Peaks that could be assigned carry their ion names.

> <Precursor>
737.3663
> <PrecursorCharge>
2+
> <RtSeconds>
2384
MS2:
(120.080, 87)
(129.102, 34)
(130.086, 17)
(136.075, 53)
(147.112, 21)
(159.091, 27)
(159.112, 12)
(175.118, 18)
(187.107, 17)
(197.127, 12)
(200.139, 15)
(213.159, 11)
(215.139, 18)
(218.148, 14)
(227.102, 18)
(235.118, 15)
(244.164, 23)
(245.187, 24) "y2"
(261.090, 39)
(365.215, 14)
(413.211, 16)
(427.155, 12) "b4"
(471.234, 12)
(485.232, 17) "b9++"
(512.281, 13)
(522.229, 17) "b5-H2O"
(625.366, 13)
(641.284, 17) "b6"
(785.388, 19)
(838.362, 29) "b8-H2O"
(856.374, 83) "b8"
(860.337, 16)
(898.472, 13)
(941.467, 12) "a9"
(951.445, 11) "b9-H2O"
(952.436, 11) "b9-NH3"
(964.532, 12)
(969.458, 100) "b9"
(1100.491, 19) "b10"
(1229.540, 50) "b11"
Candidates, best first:
1) DSHSLTTNIMEIL (99%)
Modified residues: none; Molecular formula: C62H104N16O23S; Monoisotopic mass: 1472.7181 Da; Explained intensity: 41%; Bonds covered: 6 of 12; Termini: one end was not made by the enzyme

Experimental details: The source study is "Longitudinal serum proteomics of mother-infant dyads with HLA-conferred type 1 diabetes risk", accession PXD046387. Taxonomy: Homo sapiens. Sample details: material: cord blood serum; clinical group: HLA-conferred type 1 diabetes risk; time: birth. Peptides were generated by digestion with trypsin. How were the spectra acquired? On Q Exactive HF, using HCD.